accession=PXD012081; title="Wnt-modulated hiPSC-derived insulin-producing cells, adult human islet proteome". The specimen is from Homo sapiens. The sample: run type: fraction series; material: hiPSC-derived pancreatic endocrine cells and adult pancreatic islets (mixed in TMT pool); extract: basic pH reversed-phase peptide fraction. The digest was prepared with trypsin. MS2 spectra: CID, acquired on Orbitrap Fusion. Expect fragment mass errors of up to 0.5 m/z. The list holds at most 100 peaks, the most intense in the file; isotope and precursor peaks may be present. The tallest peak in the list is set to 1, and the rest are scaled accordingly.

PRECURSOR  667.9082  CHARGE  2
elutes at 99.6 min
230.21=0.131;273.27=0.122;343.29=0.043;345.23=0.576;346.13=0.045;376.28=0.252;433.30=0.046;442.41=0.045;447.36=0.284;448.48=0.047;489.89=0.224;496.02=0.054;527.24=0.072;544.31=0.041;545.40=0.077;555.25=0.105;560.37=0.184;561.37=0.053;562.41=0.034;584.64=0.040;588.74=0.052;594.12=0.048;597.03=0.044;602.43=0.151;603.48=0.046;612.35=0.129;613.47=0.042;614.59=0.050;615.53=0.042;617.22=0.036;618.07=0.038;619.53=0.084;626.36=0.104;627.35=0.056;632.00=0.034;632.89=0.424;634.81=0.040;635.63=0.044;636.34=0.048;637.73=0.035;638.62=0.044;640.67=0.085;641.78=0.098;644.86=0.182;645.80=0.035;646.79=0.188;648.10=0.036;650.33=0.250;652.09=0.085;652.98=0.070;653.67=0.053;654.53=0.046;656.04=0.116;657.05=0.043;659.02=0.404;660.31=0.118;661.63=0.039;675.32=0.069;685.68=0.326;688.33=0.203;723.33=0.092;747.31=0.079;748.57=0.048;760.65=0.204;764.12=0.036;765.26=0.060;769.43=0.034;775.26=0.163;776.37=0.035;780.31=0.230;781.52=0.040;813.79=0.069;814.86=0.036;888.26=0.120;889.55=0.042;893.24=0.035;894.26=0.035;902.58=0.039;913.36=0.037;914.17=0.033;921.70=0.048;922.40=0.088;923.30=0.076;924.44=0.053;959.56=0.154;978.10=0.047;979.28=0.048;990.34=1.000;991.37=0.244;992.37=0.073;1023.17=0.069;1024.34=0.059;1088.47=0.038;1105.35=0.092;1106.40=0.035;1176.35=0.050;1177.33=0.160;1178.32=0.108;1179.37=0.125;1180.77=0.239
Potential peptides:
1. [+229.1629]-DPLGYIAK[+229.1629] - almost certain
Modifications: a TMT 6/10/11-plex tag on the N-terminus and a TMT 6/10/11-plex tag on K8 | Monoisotopic mass: 1333.8011 Da | Precursor mass error: +0.5 ppm | Explained intensity: 22% | Bonds covered: 6 of 7 | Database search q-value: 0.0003 | Observed mass: 1333.802 Da
Peak annotations: b1+ at 345.23; y1+ at 376.28; y2+ at 447.36; y2+ M+1 at 448.48; a3+ at 527.24; b3+ at 555.25; y3+ at 560.37; y3+ M+1 at 561.37; b4+ at 612.35; b4+ M+1 at 613.47; precursor-H2O++ at 659.02; y4+ at 723.33; b7+ at 959.56